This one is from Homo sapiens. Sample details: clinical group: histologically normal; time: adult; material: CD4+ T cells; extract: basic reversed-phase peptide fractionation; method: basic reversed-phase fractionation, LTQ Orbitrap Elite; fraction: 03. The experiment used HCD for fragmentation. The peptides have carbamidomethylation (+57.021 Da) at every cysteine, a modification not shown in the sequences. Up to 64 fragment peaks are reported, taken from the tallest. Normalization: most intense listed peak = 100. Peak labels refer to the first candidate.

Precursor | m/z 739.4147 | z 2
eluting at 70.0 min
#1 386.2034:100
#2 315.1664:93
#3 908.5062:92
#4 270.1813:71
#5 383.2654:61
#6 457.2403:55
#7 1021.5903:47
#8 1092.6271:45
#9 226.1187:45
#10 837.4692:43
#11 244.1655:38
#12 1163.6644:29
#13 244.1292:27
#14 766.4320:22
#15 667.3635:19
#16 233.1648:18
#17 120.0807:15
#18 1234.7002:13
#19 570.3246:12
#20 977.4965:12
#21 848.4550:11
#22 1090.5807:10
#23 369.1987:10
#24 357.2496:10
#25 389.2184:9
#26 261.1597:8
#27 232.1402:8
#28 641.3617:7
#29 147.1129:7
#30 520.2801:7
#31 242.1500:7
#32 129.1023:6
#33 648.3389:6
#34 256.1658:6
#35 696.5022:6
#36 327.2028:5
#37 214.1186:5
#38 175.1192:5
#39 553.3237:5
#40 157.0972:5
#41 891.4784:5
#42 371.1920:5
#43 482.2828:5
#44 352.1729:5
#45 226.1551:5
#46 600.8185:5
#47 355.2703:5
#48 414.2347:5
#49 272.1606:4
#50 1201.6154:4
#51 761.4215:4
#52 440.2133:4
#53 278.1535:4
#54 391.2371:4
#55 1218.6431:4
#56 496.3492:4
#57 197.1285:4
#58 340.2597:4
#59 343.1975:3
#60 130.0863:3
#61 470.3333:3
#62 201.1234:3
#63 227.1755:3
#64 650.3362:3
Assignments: 175.1192: y_1 +R | 232.1402: y_2 +G | 369.1987: y_3 +H | 482.2828: y_4 +L | 553.3237: y_5 +A | 667.3635: y_6 +N | 766.4320: y_7 +V | 837.4692: y_8 +A | 908.5062: y_9 +A | 1021.5903: y_10 +I | 1092.6271: y_11 +A | 1163.6644: y_12 +A | 1234.7002: y_13 +A | 244.1292: b_2 +(carb)-SI | 315.1664: b_3 +A | 386.2034: b_4 +A | 457.2403: b_5 +A | 570.3246: b_6 +I | 641.3617: b_7 +A | 352.1729: y_3-17 | 650.3362: y_6-17 | 891.4784: y_9-17 | 226.1187: b_2-18 | 214.1186: internal VN | 242.1500: internal AAV | 256.1658: internal IAA | 327.2028: internal IAAA
Sequence: (carb)-SIAAAIAAVNALHGR
Confidence: 99%
Modified residues: carbamylation on the N-terminus
Elemental formula: C63H108N22O19
Explained intensity: 65%
Bonds covered: 13 of 14
Protein match: RNA-binding protein 39 (RBM39, Q14498)
Residues: 480-494
Protein's organism: Homo sapiens
Observed mass: 1476.815 Da
Order taken from the database: S1-I2